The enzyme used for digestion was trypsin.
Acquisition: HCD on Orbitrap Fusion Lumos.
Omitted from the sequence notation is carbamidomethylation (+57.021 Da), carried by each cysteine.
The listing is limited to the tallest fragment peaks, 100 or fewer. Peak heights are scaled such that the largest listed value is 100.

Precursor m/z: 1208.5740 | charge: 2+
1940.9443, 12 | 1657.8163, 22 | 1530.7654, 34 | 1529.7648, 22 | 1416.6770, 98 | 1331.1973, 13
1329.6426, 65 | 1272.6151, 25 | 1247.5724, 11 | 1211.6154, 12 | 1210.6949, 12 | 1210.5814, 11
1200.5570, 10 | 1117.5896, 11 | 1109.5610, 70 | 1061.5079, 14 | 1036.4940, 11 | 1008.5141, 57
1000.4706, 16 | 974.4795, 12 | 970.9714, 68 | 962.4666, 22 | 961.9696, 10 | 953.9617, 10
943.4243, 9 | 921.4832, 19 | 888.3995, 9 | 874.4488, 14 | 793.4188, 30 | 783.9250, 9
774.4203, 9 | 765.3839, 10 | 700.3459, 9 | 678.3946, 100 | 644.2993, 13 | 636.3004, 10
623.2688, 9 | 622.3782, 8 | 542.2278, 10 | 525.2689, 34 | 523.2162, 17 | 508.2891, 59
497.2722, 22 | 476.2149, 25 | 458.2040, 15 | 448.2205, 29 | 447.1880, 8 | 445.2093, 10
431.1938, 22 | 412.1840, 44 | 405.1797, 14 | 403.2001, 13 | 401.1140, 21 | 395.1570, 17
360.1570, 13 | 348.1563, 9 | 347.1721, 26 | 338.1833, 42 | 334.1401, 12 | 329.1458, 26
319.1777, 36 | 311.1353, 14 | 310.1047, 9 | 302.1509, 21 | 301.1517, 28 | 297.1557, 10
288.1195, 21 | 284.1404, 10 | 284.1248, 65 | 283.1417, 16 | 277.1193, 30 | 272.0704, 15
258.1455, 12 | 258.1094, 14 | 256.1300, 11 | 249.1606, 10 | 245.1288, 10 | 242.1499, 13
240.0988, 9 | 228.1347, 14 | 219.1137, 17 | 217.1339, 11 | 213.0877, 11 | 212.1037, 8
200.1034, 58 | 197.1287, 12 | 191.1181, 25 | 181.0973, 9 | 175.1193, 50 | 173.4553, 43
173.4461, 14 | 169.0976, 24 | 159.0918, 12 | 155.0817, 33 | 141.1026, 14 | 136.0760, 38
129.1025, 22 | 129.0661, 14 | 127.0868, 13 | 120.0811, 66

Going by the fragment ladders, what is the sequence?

Neutral precursor mass: 2415.133 Da, from m/z 1208.5740 at charge 2+.

In the y series, reading runs from the C-terminus and begins at water plus a proton (19.018):
y1 175.1193: +156.1015 = R
y2 338.1833: +163.0640 = Y
y4 508.2891: +170.1058 = tentatively A + V, or G + L/I, order unknown
y6 678.3946: +170.1055 = tentatively A + V, or G + L/I, order unknown
y7 793.4188: +115.0242 = D
y8 921.4832: +128.0644 = Q
y9 1008.5141: +87.0309 = S
y10 1109.5610: +101.0469 = T
y11 1272.6151: +163.0541 = Y
y12 1329.6426: +57.0275 = G
y13 1416.6770: +87.0344 = S
y14 1529.7648: +113.0878 = L/I
y15 1657.8163: +128.0515 = Q
y ion 1940.9443: +283.1280 = tentatively P + W, order unknown
What remains between the final y ion and the whole peptide (MH+)? 475.20 = residues not identified by this step

b series | from N-terminus | start H+ (1.007):
b ion 129.0661: +128.0588 = tentatively Q, or A + G, order unknown
b ion 200.1034: +71.0373 = A
b ion 347.1721: +147.0687 = F
b ion 476.2149: +129.0428 = E
b ion 644.2993: +168.0844 = tentatively A + P, order unknown
b ion 1000.4706: +356.1713 = residues not identified by this step

The complement of y 1657.8163 lies 115.03 from b 644.2993: D

The steps fix [128.0588 Da]AFE[168.0844 Da]DQLSGYTSQD[170.1055 Da][170.1058 Da]YR, where a mass stands for residues that they leave open. Mass does not tell L from I, so L stands for either.

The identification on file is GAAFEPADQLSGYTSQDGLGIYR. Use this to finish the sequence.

128.0588 Da is GA, whose residues add up to 128.059.
168.0844 Da is PA, whose residues add up to 168.090.
170.1055 Da is GL, whose residues add up to 170.106.
170.1058 Da is GI, whose residues add up to 170.106.
The whole peptide comes to 2415.134 Da, against 2415.133 measured.

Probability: 99%
Assignments:
- Imm-F, 120.0811
- b2, 129.0661
- Imm-Y, 136.0760
- PA-CO internal, 141.1026
- PA internal, 169.0976
- y1, 175.1193
- AF-CO internal, 191.1181
- b3, 200.1034
- AF internal, 219.1137
- GLG internal, 228.1347
- QL internal, 242.1499
- LSG internal, 258.1455
- FE internal, 277.1193
- PAD internal, 284.1248
- a4, 319.1777
- y2, 338.1833
- b4, 347.1721
- AFE internal, 348.1563
- PADQ internal, 412.1840
- AFEP internal, 445.2093
- a5, 448.2205
- b5-H2O, 458.2040
- b5, 476.2149
- y4, 508.2891
- PADQL internal, 525.2689
- b7, 644.2993
- y6, 678.3946
- y14(2+), 765.3839
- y7, 793.4188
- y8, 921.4832
- y18-H2O(2+), 961.9696
- y18-NH3(2+), 962.4666
- y18(2+), 970.9714
- b10, 1000.4706
- y9, 1008.5141
- y10, 1109.5610
- y11, 1272.6151
- y12, 1329.6426
- y13, 1416.6770
- y14, 1529.7648
- y14 M+1, 1530.7654
- y15, 1657.8163
- y18, 1940.9443